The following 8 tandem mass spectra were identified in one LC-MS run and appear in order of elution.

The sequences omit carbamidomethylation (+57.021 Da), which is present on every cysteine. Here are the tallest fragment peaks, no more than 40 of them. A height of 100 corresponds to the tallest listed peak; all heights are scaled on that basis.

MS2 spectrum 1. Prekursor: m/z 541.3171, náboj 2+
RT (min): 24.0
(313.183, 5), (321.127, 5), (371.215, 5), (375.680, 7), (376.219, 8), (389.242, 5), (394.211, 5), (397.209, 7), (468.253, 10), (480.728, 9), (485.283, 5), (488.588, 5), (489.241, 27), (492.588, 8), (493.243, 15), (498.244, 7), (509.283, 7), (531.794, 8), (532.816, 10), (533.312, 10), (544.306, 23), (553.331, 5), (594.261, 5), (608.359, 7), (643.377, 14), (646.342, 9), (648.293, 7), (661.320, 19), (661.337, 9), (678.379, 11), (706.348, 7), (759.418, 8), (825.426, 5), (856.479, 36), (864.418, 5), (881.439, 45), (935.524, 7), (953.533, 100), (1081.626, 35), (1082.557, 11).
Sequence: KPPLDAALEK
How sure: very strong
Could also be: n/a
Peak identities:
(313.183, 5) n/a, (321.127, 5) n/a, (371.215, 5) y7-H2O 2+, (375.680, 7) n/a, (376.219, 8) n/a, (389.242, 5) y3, (394.211, 5) n/a, (397.209, 7) int(PLDA), (468.253, 10) n/a, (480.728, 9) n/a, (485.283, 5) n/a, (488.588, 5) n/a, (489.241, 27) n/a, (492.588, 8) n/a, (493.243, 15) n/a, (498.244, 7) n/a, (509.283, 7) n/a, (531.794, 8) n/a, (532.816, 10) n/a, (533.312, 10) b5-H2O, (544.306, 23) n/a, (553.331, 5) n/a, (594.261, 5) n/a, (608.359, 7) n/a, (643.377, 14) n/a, (646.342, 9) y6, (648.293, 7) n/a, (661.320, 19) n/a, (661.337, 9) n/a, (678.379, 11) n/a, (706.348, 7) n/a, (759.418, 8) y7, (825.426, 5) n/a, (856.479, 36) y8, (864.418, 5) n/a, (881.439, 45) n/a, (935.524, 7) b9, (953.533, 100) y9, (1081.626, 35) precursor, (1082.557, 11) n/a.

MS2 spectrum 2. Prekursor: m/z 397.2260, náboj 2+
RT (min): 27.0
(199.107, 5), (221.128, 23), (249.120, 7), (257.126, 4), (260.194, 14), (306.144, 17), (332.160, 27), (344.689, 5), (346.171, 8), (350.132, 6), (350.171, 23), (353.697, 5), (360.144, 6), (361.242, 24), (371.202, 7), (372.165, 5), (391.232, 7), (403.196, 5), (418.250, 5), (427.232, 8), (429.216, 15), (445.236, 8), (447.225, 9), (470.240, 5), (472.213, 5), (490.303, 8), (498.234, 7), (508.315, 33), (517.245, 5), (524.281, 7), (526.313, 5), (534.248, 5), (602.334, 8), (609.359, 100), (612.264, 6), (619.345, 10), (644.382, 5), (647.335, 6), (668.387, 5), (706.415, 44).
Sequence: SPTFTIK
How sure: very strong
Could also be: n/a
Peak identities:
(199.107, 5) int(PT), (221.128, 23) int(TF-CO), (249.120, 7) int(TF), (257.126, 4) n/a, (260.194, 14) y2, (306.144, 17) n/a, (332.160, 27) int(TFT-H2O), (344.689, 5) n/a, (346.171, 8) int(PTF), (350.132, 6) n/a, (350.171, 23) int(TFT), (353.697, 5) n/a, (360.144, 6) n/a, (361.242, 24) y3, (371.202, 7) n/a, (372.165, 5) n/a, (391.232, 7) n/a, (403.196, 5) n/a, (418.250, 5) n/a, (427.232, 8) n/a, (429.216, 15) n/a, (445.236, 8) n/a, (447.225, 9) int(PTFT), (470.240, 5) n/a, (472.213, 5) n/a, (490.303, 8) y4-H2O, (498.234, 7) n/a, (508.315, 33) y4, (517.245, 5) n/a, (524.281, 7) n/a, (526.313, 5) n/a, (534.248, 5) b5, (602.334, 8) n/a, (609.359, 100) y5, (612.264, 6) n/a, (619.345, 10) a6, (644.382, 5) n/a, (647.335, 6) b6, (668.387, 5) n/a, (706.415, 44) y6.

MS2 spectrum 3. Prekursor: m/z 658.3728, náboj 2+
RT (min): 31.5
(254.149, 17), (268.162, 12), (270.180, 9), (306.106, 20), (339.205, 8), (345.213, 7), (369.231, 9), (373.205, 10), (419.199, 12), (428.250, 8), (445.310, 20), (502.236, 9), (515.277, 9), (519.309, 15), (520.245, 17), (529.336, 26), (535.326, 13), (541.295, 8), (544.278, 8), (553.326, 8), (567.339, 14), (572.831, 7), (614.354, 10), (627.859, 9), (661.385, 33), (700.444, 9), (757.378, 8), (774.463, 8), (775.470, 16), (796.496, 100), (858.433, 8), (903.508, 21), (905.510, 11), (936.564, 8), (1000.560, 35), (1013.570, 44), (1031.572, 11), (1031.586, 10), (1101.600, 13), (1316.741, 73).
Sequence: TLTGM(+15.99)PAVALTPK
How sure: very strong
Could also be: n/a
Peak identities:
(254.149, 17) n/a, (268.162, 12) n/a, (270.180, 9) n/a, (306.106, 20) n/a, (339.205, 8) int(PAVA), (345.213, 7) y3, (369.231, 9) n/a, (373.205, 10) b4, (419.199, 12) int(LTGM(+15.99)), (428.250, 8) n/a, (445.310, 20) n/a, (502.236, 9) b5-H2O, (515.277, 9) n/a, (519.309, 15) n/a, (520.245, 17) b5, (529.336, 26) y5, (535.326, 13) n/a, (541.295, 8) n/a, (544.278, 8) n/a, (553.326, 8) n/a, (567.339, 14) n/a, (572.831, 7) n/a, (614.354, 10) n/a, (627.859, 9) n/a, (661.385, 33) n/a, (700.444, 9) n/a, (757.378, 8) n/a, (774.463, 8) n/a, (775.470, 16) n/a, (796.496, 100) y8, (858.433, 8) b9, (903.508, 21) n/a, (905.510, 11) n/a, (936.564, 8) n/a, (1000.560, 35) y10, (1013.570, 44) n/a, (1031.572, 11) n/a, (1031.586, 10) n/a, (1101.600, 13) y11, (1316.741, 73) n/a.

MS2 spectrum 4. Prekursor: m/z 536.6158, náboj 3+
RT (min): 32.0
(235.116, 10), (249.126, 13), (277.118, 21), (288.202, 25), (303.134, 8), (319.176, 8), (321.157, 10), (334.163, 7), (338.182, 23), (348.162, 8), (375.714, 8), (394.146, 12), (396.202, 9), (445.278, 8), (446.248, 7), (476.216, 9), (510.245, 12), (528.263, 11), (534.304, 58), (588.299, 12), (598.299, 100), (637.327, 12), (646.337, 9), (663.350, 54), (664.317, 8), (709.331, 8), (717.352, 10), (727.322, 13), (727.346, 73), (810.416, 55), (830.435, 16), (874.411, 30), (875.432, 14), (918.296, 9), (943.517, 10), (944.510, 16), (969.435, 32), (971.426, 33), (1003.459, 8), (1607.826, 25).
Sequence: HAFATHLLEGGADLR
How sure: strong
Could also be: n/a
Peak identities:
(235.116, 10) n/a, (249.126, 13) n/a, (277.118, 21) n/a, (288.202, 25) y2, (303.134, 8) n/a, (319.176, 8) n/a, (321.157, 10) n/a, (334.163, 7) n/a, (338.182, 23) n/a, (348.162, 8) n/a, (375.714, 8) n/a, (394.146, 12) n/a, (396.202, 9) n/a, (445.278, 8) n/a, (446.248, 7) b8 2+, (476.216, 9) n/a, (510.245, 12) b5-H2O, (528.263, 11) b5, (534.304, 58) n/a, (588.299, 12) y6, (598.299, 100) n/a, (637.327, 12) n/a, (646.337, 9) n/a, (663.350, 54) n/a, (664.317, 8) n/a, (709.331, 8) n/a, (717.352, 10) y7, (727.322, 13) n/a, (727.346, 73) n/a, (810.416, 55) n/a, (830.435, 16) y8, (874.411, 30) n/a, (875.432, 14) n/a, (918.296, 9) n/a, (943.517, 10) y9, (944.510, 16) n/a, (969.435, 32) n/a, (971.426, 33) n/a, (1003.459, 8) n/a, (1607.826, 25) precursor.
Another precursor seems to contribute: AGAFELM(+15.99)YR (2+, m/z 537.26): y2 = 338.182; b5 = 476.216; y4 = 598.299; y5 = 727.346; y6 = 874.411

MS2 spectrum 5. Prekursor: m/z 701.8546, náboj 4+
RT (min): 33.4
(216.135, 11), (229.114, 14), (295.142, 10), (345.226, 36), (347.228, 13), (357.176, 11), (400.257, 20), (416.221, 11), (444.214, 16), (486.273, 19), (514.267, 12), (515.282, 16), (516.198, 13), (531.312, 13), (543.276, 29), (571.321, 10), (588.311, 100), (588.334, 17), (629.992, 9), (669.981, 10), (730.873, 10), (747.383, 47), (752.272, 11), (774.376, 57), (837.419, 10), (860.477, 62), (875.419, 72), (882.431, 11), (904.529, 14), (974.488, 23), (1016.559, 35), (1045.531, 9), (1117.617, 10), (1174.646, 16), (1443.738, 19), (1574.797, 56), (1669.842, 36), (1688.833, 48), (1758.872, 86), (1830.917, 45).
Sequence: GFAVRPFKPQNMSNNAAVTADGGEIGR
How sure: strong
Could also be: n/a
Peak identities:
(216.135, 11) n/a, (229.114, 14) n/a, (295.142, 10) n/a, (345.226, 36) y3, (347.228, 13) n/a, (357.176, 11) int(GGEI), (400.257, 20) n/a, (416.221, 11) n/a, (444.214, 16) n/a, (486.273, 19) n/a, (514.267, 12) y5-NH3, (515.282, 16) n/a, (516.198, 13) n/a, (531.312, 13) b5, (543.276, 29) n/a, (571.321, 10) n/a, (588.311, 100) y6, (588.334, 17) n/a, (629.992, 9) n/a, (669.981, 10) n/a, (730.873, 10) b13 2+, (747.383, 47) n/a, (752.272, 11) n/a, (774.376, 57) y8, (837.419, 10) n/a, (860.477, 62) n/a, (875.419, 72) y9, (882.431, 11) n/a, (904.529, 14) n/a, (974.488, 23) y10, (1016.559, 35) n/a, (1045.531, 9) y11, (1117.617, 10) n/a, (1174.646, 16) n/a, (1443.738, 19) b13-NH3, (1574.797, 56) b14, (1669.842, 36) n/a, (1688.833, 48) b15, (1758.872, 86) n/a, (1830.917, 45) b17.
Another precursor seems to contribute: VEGTGVLGDEVTVK (2+, m/z 701.87): y3 = 347.228; b5 = 444.214; b6 = 543.276; y8 = 860.477; y10 = 1016.559; y11 = 1117.617

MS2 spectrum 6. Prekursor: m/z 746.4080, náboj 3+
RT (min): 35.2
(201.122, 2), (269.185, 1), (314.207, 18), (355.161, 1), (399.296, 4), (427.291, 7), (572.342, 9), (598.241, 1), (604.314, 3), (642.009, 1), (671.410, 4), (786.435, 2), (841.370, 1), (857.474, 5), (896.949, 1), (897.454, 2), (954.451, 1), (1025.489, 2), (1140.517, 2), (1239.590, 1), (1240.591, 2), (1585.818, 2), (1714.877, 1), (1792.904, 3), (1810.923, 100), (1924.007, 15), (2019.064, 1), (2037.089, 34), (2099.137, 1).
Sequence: TVLIPQENEKDLADVPQTVK
How sure: strong
Could also be: n/a
Peak identities:
(201.122, 2) b2, (269.185, 1) n/a, (314.207, 18) b3, (355.161, 1) int(PQE), (399.296, 4) a4, (427.291, 7) b4, (572.342, 9) y5, (598.241, 1) n/a, (604.314, 3) n/a, (642.009, 1) y17 3+, (671.410, 4) y6, (786.435, 2) y7, (841.370, 1) n/a, (857.474, 5) y8, (896.949, 1) n/a, (897.454, 2) y16-NH3 2+, (954.451, 1) n/a, (1025.489, 2) n/a, (1140.517, 2) n/a, (1239.590, 1) n/a, (1240.591, 2) n/a, (1585.818, 2) y14, (1714.877, 1) n/a, (1792.904, 3) y16-H2O, (1810.923, 100) y16, (1924.007, 15) y17, (2019.064, 1) y18-H2O, (2037.089, 34) y18, (2099.137, 1) n/a.

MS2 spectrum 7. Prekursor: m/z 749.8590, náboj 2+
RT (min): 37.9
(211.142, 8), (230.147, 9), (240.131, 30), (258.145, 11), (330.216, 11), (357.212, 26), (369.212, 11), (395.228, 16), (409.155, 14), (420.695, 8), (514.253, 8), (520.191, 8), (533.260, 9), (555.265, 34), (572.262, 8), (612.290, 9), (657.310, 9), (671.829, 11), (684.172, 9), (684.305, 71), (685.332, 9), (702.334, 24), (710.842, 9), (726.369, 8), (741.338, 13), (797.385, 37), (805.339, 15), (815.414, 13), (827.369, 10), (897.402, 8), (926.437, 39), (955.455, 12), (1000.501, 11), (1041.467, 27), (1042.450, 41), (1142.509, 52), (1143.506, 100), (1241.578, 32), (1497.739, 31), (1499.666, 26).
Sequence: ASVVTDEIECFTK
How sure: very strong
Could also be: n/a
Peak identities:
(211.142, 8) n/a, (230.147, 9) a3, (240.131, 30) b3-H2O, (258.145, 11) b3, (330.216, 11) n/a, (357.212, 26) b4, (369.212, 11) n/a, (395.228, 16) y3, (409.155, 14) int(CFT), (420.695, 8) n/a, (514.253, 8) n/a, (520.191, 8) n/a, (533.260, 9) n/a, (555.265, 34) y4, (572.262, 8) n/a, (612.290, 9) y10-H2O 2+, (657.310, 9) n/a, (671.829, 11) n/a, (684.172, 9) n/a, (684.305, 71) y5, (685.332, 9) n/a, (702.334, 24) b7, (710.842, 9) n/a, (726.369, 8) n/a, (741.338, 13) precursor-NH3 2+, (797.385, 37) y6, (805.339, 15) n/a, (815.414, 13) b8, (827.369, 10) n/a, (897.402, 8) n/a, (926.437, 39) y7, (955.455, 12) n/a, (1000.501, 11) n/a, (1041.467, 27) y8, (1042.450, 41) n/a, (1142.509, 52) y9, (1143.506, 100) n/a, (1241.578, 32) y10, (1497.739, 31) n/a, (1499.666, 26) n/a.

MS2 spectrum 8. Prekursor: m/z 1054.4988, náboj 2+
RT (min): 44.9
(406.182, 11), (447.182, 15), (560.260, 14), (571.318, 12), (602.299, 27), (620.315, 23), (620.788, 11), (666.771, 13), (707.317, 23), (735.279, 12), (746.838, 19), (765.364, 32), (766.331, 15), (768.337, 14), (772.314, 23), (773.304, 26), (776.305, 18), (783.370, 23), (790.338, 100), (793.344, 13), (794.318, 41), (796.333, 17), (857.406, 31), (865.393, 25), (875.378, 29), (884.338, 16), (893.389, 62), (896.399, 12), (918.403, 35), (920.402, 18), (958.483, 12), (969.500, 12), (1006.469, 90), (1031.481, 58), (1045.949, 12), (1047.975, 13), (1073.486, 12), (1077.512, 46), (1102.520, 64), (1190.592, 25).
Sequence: ADEYSDLVIALQPVM(+15.99)NQAD
How sure: strong
Could also be: n/a
Peak identities:
(406.182, 11) n/a, (447.182, 15) y4, (560.260, 14) n/a, (571.318, 12) n/a, (602.299, 27) n/a, (620.315, 23) n/a, (620.788, 11) n/a, (666.771, 13) n/a, (707.317, 23) n/a, (735.279, 12) n/a, (746.838, 19) n/a, (765.364, 32) n/a, (766.331, 15) n/a, (768.337, 14) n/a, (772.314, 23) n/a, (773.304, 26) y7-NH3, (776.305, 18) b7-H2O, (783.370, 23) n/a, (790.338, 100) y7, (793.344, 13) n/a, (794.318, 41) b7, (796.333, 17) n/a, (857.406, 31) n/a, (865.393, 25) a8, (875.378, 29) b8-H2O, (884.338, 16) n/a, (893.389, 62) b8, (896.399, 12) n/a, (918.403, 35) y8, (920.402, 18) n/a, (958.483, 12) n/a, (969.500, 12) n/a, (1006.469, 90) b9, (1031.481, 58) y9, (1045.949, 12) n/a, (1047.975, 13) n/a, (1073.486, 12) n/a, (1077.512, 46) b10, (1102.520, 64) y10, (1190.592, 25) b11.

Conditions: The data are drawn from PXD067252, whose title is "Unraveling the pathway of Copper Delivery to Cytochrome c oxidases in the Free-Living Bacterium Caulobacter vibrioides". The sample was obtained from Caulobacter vibrioides NA1000. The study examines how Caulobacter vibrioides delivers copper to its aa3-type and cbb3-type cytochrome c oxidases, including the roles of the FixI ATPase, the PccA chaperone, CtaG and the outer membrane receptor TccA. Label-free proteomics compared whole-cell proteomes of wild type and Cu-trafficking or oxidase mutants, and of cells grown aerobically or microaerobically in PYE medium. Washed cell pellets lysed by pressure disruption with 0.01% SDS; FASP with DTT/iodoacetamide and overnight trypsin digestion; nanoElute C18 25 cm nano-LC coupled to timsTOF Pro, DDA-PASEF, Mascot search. Conditions of this sample: strain: NA1000; material: whole cells. For digestion, trypsin was used. Instrument: timsTOF Pro.